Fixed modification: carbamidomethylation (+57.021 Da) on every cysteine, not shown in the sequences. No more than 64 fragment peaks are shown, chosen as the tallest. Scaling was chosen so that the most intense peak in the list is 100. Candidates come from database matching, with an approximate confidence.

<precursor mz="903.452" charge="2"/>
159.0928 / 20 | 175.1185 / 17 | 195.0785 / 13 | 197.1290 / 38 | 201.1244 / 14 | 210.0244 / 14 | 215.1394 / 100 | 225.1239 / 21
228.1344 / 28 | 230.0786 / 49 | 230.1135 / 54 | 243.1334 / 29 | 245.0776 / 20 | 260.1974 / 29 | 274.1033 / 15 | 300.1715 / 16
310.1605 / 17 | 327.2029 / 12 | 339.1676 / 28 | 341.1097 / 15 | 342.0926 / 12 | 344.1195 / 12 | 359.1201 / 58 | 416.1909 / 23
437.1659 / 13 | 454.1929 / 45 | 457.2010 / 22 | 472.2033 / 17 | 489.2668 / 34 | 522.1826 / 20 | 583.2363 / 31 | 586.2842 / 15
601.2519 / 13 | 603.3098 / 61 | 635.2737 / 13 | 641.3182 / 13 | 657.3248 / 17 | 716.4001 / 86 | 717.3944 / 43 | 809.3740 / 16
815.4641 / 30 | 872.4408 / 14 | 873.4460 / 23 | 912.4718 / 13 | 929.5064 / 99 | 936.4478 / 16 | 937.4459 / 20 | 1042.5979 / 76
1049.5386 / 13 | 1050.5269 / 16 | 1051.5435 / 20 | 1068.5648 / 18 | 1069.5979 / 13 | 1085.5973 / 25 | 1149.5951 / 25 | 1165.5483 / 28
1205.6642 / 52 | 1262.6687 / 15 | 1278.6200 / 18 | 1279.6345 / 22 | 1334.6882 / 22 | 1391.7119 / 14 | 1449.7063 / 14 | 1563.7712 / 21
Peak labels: a2 (215.1394), y8 (929.5064), y6 (716.4001), y9 (1042.5979), y5 (603.3098), internal-NDE (359.1201), y10 (1205.6642), internal-ND (230.0786), b4-H2O (454.1929), y4 (489.2668), b5-H2O (583.2363), y7 (815.4641), b2 (243.1334), y2 (260.1974), internal-IN (228.1344), b3-H2O (339.1676), y11 (1334.6882), y13 (1563.7712), b2-H2O (225.1239), internal-DE (245.0776), internal-NDEY (522.1826), b4 (472.2033), y5-NH3 (586.2842), internal-NDE-H2O (341.1097), y12 (1449.7063), b5 (601.2519), y8-NH3 (912.4718), internal-NND (344.1195), internal-LNV (327.2029)
Rank 1: EINDEYLNVLNNDIK (prob. 0.99)
PTMs: none
Elemental formula: C78H124N20O29
Explained intensity: 60%
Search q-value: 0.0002
Precursor neutral mass: 1804.889 Da
Order not shown by the fragments: E1-I2, N12-D13, I14-K15

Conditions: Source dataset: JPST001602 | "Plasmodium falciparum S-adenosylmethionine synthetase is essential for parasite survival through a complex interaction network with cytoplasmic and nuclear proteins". Recorded for this sample: organism: Plasmodium falciparum; strain: NF54; extract: streptavidin pull-down of biotinylated proteins; method: nanoLC-MS/MS Orbitrap Exploris 480 DDA positive mode. Peptides were produced with trypsin as the protease. Which fragmentation method? HCD.